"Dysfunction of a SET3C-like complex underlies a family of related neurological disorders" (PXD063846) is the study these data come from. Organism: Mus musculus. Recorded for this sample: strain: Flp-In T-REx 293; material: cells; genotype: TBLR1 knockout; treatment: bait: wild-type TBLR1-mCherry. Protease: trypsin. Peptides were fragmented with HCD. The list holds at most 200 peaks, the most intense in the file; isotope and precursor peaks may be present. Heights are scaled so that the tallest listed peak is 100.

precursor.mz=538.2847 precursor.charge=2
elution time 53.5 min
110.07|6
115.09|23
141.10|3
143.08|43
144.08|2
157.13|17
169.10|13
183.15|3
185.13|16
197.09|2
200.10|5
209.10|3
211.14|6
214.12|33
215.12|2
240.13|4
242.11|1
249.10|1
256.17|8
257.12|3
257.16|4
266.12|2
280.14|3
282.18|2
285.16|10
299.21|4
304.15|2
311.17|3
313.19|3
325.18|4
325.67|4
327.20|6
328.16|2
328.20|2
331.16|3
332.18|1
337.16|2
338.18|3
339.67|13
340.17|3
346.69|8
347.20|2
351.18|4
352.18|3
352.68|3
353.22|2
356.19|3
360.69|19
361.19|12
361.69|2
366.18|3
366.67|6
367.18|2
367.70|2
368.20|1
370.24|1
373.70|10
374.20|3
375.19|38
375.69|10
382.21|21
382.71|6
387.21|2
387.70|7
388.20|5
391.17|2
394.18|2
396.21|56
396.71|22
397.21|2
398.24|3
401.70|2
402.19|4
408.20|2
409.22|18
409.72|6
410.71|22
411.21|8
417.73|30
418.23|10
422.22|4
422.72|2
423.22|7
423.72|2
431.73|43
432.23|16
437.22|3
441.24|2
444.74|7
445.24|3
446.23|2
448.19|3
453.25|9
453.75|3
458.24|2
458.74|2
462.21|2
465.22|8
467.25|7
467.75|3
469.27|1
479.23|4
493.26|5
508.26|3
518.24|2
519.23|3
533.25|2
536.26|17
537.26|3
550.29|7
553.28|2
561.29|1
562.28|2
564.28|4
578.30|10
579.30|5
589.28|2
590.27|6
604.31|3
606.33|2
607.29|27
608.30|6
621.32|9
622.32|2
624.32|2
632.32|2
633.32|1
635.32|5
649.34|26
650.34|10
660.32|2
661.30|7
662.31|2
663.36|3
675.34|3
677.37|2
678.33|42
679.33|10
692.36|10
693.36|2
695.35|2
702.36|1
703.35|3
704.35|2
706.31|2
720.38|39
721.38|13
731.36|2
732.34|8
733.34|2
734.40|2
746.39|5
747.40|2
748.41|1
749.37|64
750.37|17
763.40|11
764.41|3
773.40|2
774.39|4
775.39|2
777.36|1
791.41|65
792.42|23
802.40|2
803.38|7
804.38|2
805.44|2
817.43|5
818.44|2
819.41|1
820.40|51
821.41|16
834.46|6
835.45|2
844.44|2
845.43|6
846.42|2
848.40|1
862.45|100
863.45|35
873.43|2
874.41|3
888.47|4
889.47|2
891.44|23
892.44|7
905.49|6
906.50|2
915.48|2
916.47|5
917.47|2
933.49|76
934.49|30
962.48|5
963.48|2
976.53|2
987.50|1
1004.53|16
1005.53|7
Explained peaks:
* 115.09 = a2
* 143.08 = b2
* 144.08 = b2 13C
* 214.12 = b3
* 215.12 = b3 13C
* 257.16 = a4
* 285.16 = b4
* 325.18 = y6^2+
* 328.20 = a5
* 338.18 = b5-H2O
* 356.19 = b5
* 360.69 = y7^2+
* 361.19 = y7^2+ 13C
* 361.69 = y7^2+ 13C2
* 387.21 = y8-H2O^2+
* 387.70 = y8-NH3^2+
* 388.20 = y8-NH3^2+ 13C
* 396.21 = y8^2+
* 396.71 = y8^2+ 13C
* 397.21 = y8^2+ 13C2
* 409.22 = b6-H2O
* 422.72 = y9-H2O^2+
* 423.22 = y9-NH3^2+
* 423.72 = y9-NH3^2+ 13C
* 431.73 = y9^2+
* 432.23 = y9^2+ 13C
* 458.24 = y10-H2O^2+
* 458.74 = y10-NH3^2+
* 467.25 = y10^2+
* 467.75 = y10^2+ 13C
* 578.30 = y5
* 632.32 = y6-NH3
* 633.32 = y6-NH3 13C
* 649.34 = y6
* 650.34 = y6 13C
* 702.36 = y7-H2O
* 703.35 = y7-NH3
* 720.38 = y7
* 721.38 = y7 13C
* 773.40 = y8-H2O
* 774.39 = y8-NH3
* 791.41 = y8
* 792.42 = y8 13C
* 844.44 = y9-H2O
* 845.43 = y9-NH3
* 846.42 = y9-NH3 13C
* 862.45 = y9
* 863.45 = y9 13C
* 915.48 = y10-H2O
* 916.47 = y10-NH3
* 917.47 = y10-NH3 13C
* 933.49 = y10
* 934.49 = y10 13C
* 987.50 = y11-NH3
* 1004.53 = y11
* 1005.53 = y11 13C
Possible peptides:
#1 AAAAAAAKMDGK (confidence 0.98)
Chemical formula: C44H78N14O15S; Calculated monoisotopic mass: 1074.5492 Da; Error: +5.3 ppm; Intensity explained: 48%; Backbone bonds with an ion: 7 of 11; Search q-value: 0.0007; Species: Mus musculus; Residues the ladder does not order: K8-K12